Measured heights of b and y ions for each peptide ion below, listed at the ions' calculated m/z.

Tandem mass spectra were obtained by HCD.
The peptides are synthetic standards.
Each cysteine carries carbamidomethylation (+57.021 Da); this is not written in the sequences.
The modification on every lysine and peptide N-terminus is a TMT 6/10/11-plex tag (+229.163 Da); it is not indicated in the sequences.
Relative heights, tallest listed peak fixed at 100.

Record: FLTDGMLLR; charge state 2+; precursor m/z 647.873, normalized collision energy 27
```
175.119|30 "y1"
377.239|16 "b1"
490.323|11 "b2"
589.349|100 "y5"
704.376|4 "y6"
706.397|91 "b4"
763.419|6 "b5"
805.424|11 "y7"
894.459|18 "b6"
918.508|17 "y8"
1007.543|24 "b7"
1120.627|17 "b8"
```

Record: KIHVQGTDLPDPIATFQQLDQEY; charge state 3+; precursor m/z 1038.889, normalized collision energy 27
```
182.081|6 "y1"
311.124|3 "y2"
419.289|3 "b3++"
439.182|6 "y3"
468.823|3 "b4++"
532.853|5 "b5++"
554.209|2 "y4"
561.363|1 "b6++"
587.428|2 "b1"
611.887|3 "b7++"
667.293|4 "y5"
669.401|35 "b8++"
700.512|2 "b2"
725.943|49 "b9++"
774.469|5 "b10++"
795.352|6 "y6"
831.983|100 "b11++"
837.571|2 "b3"
880.509|7 "b12++"
923.411|2 "y7"
937.051|49 "b13++"
972.570|38 "b14++"
1023.093|19 "b15++"
1064.698|2 "b5"
1070.479|2 "y8"
1096.628|11 "b16++"
1160.657|13 "b17++"
1171.527|1 "y9"
1224.686|12 "b18++"
1242.564|1 "y10"
1281.228|7 "b19++"
1337.794|4 "b8"
1338.742|8 "b20++"
1450.878|5 "b9"
1452.701|3 "y12"
1662.958|1 "b11"
```

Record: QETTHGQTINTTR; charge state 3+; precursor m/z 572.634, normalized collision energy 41
```
175.119|41 "y1"
276.167|6 "y2"
358.229|24 "b1"
377.214|10 "y3"
413.716|20 "b5++"
442.227|21 "b6++"
487.271|41 "b2"
491.257|28 "y4"
506.256|25 "b7++"
514.268|15 "y9++"
556.780|10 "b8++"
588.319|57 "b3"
604.341|24 "y5"
689.367|89 "b4"
705.389|40 "y6"
826.426|5 "b5"
833.448|28 "y7"
883.447|5 "b6"
890.469|100 "y8"
1027.528|12 "y9"
```

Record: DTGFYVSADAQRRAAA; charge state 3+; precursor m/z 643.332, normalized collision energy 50
```
161.092|7 "y2"
336.699|20 "y6++"
345.197|57 "b1"
372.217|15 "y7++"
388.230|16 "y4"
446.245|26 "b2"
503.266|100 "b3"
544.331|3 "y5"
558.299|12 "y11++"
650.335|82 "b4"
672.390|4 "y6"
743.427|10 "y7"
813.398|19 "b5"
912.466|6 "b6"
929.491|4 "y9"
999.498|9 "b7"
```

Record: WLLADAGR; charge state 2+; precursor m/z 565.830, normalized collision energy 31
```
175.119|12 "y1"
232.140|1 "y2"
303.178|100 "y3"
416.250|15 "b1"
418.204|2 "y4"
489.242|4 "y5"
529.334|13 "b2"
602.326|7 "y6"
642.418|11 "b3"
713.455|7 "b4"
715.410|13 "y7"
828.482|79 "b5"
899.519|6 "b6"
956.540|7 "b7"
```

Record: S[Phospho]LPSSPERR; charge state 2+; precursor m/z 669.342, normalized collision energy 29
```
175.119|100 "y1"
331.220|41 "y2"
397.169|22 "b1"
471.262|4 "y8++"
510.253|5 "b2"
557.315|8 "y4"
582.287|3 "b8++"
644.347|3 "y5"
828.432|22 "y7"
941.516|10 "y8"
1007.465|10 "b7"
1163.566|9 "b8"
```